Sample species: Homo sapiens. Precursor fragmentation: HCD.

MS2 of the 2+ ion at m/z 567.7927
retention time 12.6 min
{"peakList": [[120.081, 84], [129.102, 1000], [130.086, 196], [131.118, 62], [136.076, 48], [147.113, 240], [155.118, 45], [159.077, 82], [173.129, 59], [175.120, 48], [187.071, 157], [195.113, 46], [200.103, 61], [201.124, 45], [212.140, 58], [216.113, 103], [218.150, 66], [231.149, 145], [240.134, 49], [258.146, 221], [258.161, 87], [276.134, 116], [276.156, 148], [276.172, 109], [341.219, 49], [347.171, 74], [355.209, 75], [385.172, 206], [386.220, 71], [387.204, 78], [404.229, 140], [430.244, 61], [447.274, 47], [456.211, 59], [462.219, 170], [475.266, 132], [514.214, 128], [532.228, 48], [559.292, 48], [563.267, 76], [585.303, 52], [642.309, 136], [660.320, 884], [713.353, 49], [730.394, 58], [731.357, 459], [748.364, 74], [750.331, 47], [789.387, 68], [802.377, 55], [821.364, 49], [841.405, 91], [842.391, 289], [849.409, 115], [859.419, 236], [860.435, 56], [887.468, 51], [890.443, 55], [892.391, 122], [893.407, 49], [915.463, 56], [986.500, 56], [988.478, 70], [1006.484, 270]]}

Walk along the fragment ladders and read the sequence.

Precursor m/z 567.7927 at 2+ works out to 1133.571 Da neutral mass.

For the y series, read from the C-terminus and start from water plus a proton (19.018):
y1 147.113: +128.095 = K
y2 276.156: +129.043 = E
y? 462.219: +186.063 = possibly W, or A + D, or E + G (order not shown)
y? 563.267: +101.048 = T
y? 660.320: +97.053 = P
y? 731.357: +71.037 = A
y? 1006.484: +275.127 = possibly F + Q, or K + M(+15.99) (order not shown)
Gap between the last y ion and the whole peptide (MH+): 128.09 = K

b series, read from the N-terminus, starting from a proton (1.007):
b2 276.172: +275.165 = possibly F + K (order not shown)
b3 404.229: +128.057 = Q
b4 475.266: +71.037 = A
b? 730.394: +255.128 = a gap of unknown composition
b? 988.478: +258.084 = perhaps E + E
Going from the last b ion to the whole peptide (MH+ minus water): 128.09 = K

Joining the ladders at b 276.172 and y 1006.484: 147.07 = F
Joining the ladders at b 730.394 and y 462.219: 57.03 = G
Joining the ladders at b 730.394 and y 276.156: 129.04 = E

Calculated mass 1133.572 Da; matched peptide KFQAPTGEEK.

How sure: very strong
Peak identities:
y1-H2O 129.102
y6 660.320
y7 731.357
y9 1006.484
y1 147.113
y2-H2O 258.146
internal-PTGE 385.172
y1-NH3 130.086
y4 462.219
internal-GE 187.071
y2 276.156
b3 404.229
y6-H2O 642.309
b4 475.266
internal-PTGEE 514.214
internal-FQ 276.134
b2 276.172
b2-H2O 258.161
imm. F 120.081
internal-TG 159.077
b3-NH3 387.204
y5 563.267
internal-FQA 347.171
b3-H2O 386.220
b9 988.478
internal-QA 200.103
b7 730.394
a4 447.274